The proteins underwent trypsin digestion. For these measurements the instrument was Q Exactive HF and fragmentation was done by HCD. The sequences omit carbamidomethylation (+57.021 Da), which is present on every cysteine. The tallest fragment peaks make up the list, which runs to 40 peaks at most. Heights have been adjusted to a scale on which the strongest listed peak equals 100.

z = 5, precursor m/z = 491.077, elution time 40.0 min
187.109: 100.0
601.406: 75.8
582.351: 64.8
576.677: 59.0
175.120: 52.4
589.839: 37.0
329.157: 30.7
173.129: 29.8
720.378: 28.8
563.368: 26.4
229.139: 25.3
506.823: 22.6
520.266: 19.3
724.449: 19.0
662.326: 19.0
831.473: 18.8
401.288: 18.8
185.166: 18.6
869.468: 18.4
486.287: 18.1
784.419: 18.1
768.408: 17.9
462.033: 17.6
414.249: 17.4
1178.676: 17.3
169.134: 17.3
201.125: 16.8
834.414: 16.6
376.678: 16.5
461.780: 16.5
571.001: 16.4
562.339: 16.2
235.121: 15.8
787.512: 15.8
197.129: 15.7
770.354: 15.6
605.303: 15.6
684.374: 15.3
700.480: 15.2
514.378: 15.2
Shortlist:
1) RGDYLGATVQVIPHITNAIKER | probable, 90%
Backbone bonds with an ion: 7 of 21; Precursor neutral mass: 2450.349 Da
Annotation:
175.120,y1
329.157,b3
414.249,y3-H2O
589.839,y10++
605.303,b5
662.326,b6
831.473,y7
834.414,b8
1178.676,y10